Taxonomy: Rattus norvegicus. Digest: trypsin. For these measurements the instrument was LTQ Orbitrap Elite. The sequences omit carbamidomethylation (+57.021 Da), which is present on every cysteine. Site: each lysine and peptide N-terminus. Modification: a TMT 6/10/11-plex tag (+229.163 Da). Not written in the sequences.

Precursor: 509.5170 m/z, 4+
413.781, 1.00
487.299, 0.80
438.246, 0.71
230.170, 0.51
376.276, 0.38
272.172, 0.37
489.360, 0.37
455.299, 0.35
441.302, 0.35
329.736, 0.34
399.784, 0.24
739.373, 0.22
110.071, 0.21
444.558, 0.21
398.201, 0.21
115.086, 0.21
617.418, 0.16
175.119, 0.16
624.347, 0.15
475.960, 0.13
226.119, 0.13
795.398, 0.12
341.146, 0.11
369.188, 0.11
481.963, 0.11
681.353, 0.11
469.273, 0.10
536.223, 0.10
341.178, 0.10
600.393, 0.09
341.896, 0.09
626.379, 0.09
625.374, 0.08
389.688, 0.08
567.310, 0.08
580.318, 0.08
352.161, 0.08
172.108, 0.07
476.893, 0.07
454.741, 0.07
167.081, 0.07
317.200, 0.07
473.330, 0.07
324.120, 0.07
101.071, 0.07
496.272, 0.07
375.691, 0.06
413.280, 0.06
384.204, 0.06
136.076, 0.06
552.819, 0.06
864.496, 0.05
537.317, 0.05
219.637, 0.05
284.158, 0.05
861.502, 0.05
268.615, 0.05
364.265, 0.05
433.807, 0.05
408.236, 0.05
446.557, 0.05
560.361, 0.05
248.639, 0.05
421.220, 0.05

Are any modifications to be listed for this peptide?
Yes: oxidation on M5 and phosphorylation on S12.

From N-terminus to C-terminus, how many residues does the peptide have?
14 residues in total.

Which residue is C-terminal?
Arginine, written R.

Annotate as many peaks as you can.
101.071 → imm Q
175.119 → y1
230.170 → cleaved tag
268.615 → y4(2+)
272.172 → y2
284.158 → internal SVP
329.736 → b2(2+)
341.146 → internal PQD
413.781 → b4(2+)
438.246 → y4-98
487.299 → b5(2+)
536.223 → y4
537.317 → y5-98
624.347 → y6-98
739.373 → y7-98

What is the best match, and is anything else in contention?
AKPAM[+15.9949]PQDSVPS[+79.9663]PR 99%

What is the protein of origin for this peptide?
ATP-citrate synthase (Acly, P16638), residues 469 to 482.